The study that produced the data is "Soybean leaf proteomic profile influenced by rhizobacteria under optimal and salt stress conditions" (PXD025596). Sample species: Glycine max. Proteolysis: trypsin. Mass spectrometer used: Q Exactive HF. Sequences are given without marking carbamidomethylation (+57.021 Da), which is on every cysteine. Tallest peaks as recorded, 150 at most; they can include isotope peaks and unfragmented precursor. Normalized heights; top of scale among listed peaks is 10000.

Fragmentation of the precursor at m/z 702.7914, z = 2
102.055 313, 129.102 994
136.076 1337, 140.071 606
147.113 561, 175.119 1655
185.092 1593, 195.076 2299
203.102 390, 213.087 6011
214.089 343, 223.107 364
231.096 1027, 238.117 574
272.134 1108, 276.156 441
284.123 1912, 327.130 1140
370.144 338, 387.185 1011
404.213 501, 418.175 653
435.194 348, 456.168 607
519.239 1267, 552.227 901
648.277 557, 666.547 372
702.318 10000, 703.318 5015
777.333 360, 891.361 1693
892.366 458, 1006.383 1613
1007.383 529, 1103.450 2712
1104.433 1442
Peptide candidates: {"ETAPDNEEDQEK": "99%"}
Calculated mass: 1403.5688 Da | Precursor error: -0.4 ppm | Intensity explained: 48% | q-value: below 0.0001 | Measured neutral mass: 1403.568 Da
Annotation:
m/z 213.087: b2-H2O
m/z 1103.450: y9
m/z 284.123: b3-H2O
m/z 891.361: y7
m/z 1006.383: y8
m/z 519.239: y4
m/z 327.130: internal PDN
m/z 231.096: b2
m/z 387.185: y3-NH3
m/z 129.102: y1-H2O
m/z 552.227: y9^2
m/z 456.168: internal PDNE
m/z 147.113: y1
m/z 648.277: y5
m/z 1007.383: y8 isotope
m/z 404.213: y3
m/z 892.366: y7 isotope
m/z 276.156: y2
m/z 203.102: a2
m/z 777.333: y6
m/z 214.089: b2-H2O isotope
m/z 102.055: a1